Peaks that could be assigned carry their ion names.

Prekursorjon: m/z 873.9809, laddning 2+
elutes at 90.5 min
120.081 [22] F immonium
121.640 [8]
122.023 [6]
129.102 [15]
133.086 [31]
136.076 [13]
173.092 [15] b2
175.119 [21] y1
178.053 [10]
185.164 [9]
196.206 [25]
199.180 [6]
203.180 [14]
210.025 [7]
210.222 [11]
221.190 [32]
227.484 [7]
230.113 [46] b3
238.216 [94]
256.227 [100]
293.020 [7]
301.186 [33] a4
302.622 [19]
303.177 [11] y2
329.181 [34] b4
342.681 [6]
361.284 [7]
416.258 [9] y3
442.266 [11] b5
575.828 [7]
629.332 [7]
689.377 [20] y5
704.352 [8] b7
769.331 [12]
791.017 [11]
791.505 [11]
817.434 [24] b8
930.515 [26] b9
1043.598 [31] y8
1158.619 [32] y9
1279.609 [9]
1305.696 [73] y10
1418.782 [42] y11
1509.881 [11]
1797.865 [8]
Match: TAGVIFDIIQC(+57.02)LIQR (confidence 0.99)
Chemical formula: C78H131N21O22S
Theoretical neutral mass: 1745.9498 Da
Error: -1.5 ppm
Matched intensity: 48%
Bonds covered: 12 of 14
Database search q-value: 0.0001
From protein: DUF676 domain-containing protein (ASPBRDRAFT_171236, A0A1L9URE2)
Organism: Aspergillus brasiliensis
Neutral mass: 1745.947 Da

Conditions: The sample was obtained from Aspergillus brasiliensis CBS 101740. Sample conditions: strain: CBS 101740; material: conidia; treatment: untreated control; dose: 0 J/cm2. Protein cleavage by trypsin. Acquired on Q Exactive HF.